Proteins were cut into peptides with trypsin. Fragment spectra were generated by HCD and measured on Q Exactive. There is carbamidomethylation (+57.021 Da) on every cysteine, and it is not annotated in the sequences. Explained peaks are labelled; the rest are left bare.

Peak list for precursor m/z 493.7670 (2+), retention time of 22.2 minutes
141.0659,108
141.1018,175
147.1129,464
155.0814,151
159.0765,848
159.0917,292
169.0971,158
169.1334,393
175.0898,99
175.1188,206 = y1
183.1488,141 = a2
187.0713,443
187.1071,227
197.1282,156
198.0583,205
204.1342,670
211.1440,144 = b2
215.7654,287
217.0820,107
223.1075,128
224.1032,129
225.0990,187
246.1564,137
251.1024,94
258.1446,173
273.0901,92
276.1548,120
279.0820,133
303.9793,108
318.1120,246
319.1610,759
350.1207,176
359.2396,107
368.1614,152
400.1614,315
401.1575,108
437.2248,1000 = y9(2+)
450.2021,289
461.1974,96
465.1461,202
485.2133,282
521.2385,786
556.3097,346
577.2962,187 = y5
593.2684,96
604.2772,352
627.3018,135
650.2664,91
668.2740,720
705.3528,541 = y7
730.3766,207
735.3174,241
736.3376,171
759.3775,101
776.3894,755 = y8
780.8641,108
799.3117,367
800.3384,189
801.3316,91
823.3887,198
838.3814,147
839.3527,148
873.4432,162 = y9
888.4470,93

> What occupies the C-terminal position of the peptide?
Residue: arginine (R).

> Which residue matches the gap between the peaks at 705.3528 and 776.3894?
Taking the difference yields 71.0366, in agreement with alanine (A), residue mass 71.0371.

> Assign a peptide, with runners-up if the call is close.
LPAGATATER [0.99]